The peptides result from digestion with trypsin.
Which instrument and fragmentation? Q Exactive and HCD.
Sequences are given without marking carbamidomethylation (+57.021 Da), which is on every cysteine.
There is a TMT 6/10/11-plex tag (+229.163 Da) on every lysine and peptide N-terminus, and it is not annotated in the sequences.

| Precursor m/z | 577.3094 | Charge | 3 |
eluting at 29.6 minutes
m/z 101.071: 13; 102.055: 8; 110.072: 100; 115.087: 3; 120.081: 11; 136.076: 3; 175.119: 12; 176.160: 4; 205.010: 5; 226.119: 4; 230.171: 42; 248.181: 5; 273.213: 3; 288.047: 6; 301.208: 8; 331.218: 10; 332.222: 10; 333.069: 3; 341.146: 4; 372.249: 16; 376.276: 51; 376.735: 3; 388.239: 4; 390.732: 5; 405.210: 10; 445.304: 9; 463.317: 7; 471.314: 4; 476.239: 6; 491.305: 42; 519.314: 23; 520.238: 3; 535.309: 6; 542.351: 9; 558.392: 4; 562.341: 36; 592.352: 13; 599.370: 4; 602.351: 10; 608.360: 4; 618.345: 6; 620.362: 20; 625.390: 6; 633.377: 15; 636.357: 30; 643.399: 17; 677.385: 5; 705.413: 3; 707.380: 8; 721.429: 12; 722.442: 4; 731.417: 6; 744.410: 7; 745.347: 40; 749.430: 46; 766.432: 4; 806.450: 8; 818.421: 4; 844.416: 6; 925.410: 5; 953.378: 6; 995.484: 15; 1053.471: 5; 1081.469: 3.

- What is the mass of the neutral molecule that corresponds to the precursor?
  Taking the proton mass 1.00728 off the m/z and then multiplying by 3 gives 1728.906 Da.

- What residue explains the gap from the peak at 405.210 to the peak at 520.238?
  The spacing comes out at 115.028. That corresponds to aspartate (D), residue mass 115.027.

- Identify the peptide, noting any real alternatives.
  GTFTLHVPQDTER
Assignment confidence: secure

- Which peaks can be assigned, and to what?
  101.07: imm. Q
102.06: imm. E
110.07: imm. H
120.08: imm. F
175.12: y1
230.17: intact tag
341.15: int(PQD)
388.24: b2
405.21: y3
520.24: y4
535.31: b3
608.36: a4
618.35: b4-H2O
636.36: b4
745.35: y6
844.42: y7

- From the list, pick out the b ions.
  b2, b3 and b4.